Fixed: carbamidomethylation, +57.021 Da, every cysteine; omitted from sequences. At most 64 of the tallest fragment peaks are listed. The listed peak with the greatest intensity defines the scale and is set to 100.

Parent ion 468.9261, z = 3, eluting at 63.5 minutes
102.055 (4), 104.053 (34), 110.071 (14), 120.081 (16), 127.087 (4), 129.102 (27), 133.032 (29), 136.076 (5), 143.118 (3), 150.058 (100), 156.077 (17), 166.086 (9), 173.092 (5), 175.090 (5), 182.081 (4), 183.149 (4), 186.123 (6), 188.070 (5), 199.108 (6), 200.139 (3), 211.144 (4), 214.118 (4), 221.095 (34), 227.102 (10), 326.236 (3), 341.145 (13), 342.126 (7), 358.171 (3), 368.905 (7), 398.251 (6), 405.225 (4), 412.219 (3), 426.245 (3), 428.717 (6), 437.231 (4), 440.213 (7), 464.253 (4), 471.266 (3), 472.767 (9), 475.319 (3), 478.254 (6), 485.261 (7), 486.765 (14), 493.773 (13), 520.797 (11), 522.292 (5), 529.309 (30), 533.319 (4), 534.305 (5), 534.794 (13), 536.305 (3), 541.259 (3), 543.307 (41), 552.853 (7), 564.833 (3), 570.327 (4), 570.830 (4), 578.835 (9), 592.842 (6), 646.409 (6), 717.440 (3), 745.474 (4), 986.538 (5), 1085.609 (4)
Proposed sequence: LPGHKLPENVVAM
Confidence: 0.99
Elemental formula: C63H105N17O17S; Share of listed intensity explained: 53%; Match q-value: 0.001; Species: Homo sapiens; Neutral mass: 1403.756 Da; Cleavage: one end was not made by the enzyme
Peaks accounted for: y1 at 150.058, b10^2+ at 543.307, immonium M at 104.053, y2 at 221.095, immonium H at 110.071, b9^2+ at 493.773, internal PEN at 341.145, b10-NH3^2+ at 534.794, internal PE at 227.102, internal PENV at 440.213, b9-NH3^2+ at 485.261, internal NV-CO at 186.123, b11^2+ at 592.842, b6 at 646.409, internal PE-CO at 199.108, b10-H2O^2+ at 534.305, b9 at 986.538, b2 at 211.144, a2 at 183.149, b5 at 533.319, internal NV at 214.118, b10 at 1085.609, immonium E at 102.055, b4 at 405.225

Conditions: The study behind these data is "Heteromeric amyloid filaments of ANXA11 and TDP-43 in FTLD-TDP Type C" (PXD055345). Source organism: Homo sapiens. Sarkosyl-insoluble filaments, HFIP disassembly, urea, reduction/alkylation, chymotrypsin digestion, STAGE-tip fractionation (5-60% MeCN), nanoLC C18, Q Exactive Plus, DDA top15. Protease for the digest: chymotrypsin. Measured on Q Exactive Plus (HCD).